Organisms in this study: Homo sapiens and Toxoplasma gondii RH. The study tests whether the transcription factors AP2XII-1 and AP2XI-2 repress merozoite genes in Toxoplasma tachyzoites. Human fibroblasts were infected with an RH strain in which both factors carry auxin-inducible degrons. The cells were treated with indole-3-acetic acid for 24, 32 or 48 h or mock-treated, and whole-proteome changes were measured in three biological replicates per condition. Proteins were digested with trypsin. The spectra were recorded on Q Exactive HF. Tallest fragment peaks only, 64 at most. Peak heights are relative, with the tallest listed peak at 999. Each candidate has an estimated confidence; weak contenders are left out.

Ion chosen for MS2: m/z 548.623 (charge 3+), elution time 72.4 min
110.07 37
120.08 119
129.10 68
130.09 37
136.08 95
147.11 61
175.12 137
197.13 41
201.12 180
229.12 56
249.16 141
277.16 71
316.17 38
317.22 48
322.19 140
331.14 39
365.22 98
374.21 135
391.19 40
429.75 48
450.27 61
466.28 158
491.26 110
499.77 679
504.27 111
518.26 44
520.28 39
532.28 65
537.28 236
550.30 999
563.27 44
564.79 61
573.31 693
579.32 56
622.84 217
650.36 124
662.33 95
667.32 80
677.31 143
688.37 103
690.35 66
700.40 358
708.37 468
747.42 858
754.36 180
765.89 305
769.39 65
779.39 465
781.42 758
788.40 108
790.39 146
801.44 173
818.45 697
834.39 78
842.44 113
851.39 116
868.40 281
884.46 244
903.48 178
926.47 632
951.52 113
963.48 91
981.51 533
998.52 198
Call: LDGNVFPGDSTRPLR
Reliability: 99%
Also possible: none
PTMs: none | Bonds covered: 7 of 14 | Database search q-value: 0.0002 | Protein: DEAD/DEAH box helicase domain-containing protein (BN1205_032265, V5B415) | Position in protein: 103-117 | Organism: Toxoplasma gondii | Neutral mass: 1642.847 Da | Stretches of unproven order: G3-N4, P7-D9, S10-L14
Peak assignments:
573.31 y10²⁺
499.77 y9²⁺
981.51 y9-NH3
708.37 y13²⁺
765.89 y14²⁺
884.46 y8-NH3
622.84 y11²⁺
998.52 y9
201.12 a2
175.12 y1
120.08 immonium F
491.26 y9-NH3²⁺
365.22 y6²⁺
564.79 y10-NH3²⁺
229.12 b2
Likely also present: LYAPLYAQR, charge 2, m/z 547.81; its peaks: b2 277.16, y4 537.28, y5 650.36, y6 747.42, y7 818.45